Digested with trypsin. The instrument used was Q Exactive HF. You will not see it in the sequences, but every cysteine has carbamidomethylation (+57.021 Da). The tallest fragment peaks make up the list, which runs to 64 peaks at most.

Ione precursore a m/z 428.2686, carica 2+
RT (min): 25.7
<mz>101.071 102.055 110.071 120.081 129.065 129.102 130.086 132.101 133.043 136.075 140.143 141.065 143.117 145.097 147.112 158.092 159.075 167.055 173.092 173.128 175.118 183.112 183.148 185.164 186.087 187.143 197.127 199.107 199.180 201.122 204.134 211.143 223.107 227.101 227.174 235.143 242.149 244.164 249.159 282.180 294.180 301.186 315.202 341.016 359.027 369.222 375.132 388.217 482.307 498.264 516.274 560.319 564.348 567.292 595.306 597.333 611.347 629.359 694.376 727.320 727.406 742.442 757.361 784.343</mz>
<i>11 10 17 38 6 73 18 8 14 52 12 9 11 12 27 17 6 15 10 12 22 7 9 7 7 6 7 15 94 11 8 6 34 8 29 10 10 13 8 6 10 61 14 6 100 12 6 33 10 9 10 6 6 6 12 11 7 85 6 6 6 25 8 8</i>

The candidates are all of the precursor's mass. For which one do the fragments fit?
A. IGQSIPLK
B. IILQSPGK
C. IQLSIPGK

B, peptide IILQSPGK.

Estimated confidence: confident
Peak labels: y1 +K 147.11, y2 +G 204.13, y3 +P 301.19, y4 +S 388.22, y5 +Q 516.27, y6 +L 629.36, y7 +I 742.44, b2 +II 227.17, y1-H2O 129.10, y1-NH3 130.09, y5-H2O 498.26, y6-H2O 611.35, a2 199.18, immonium Q 101.07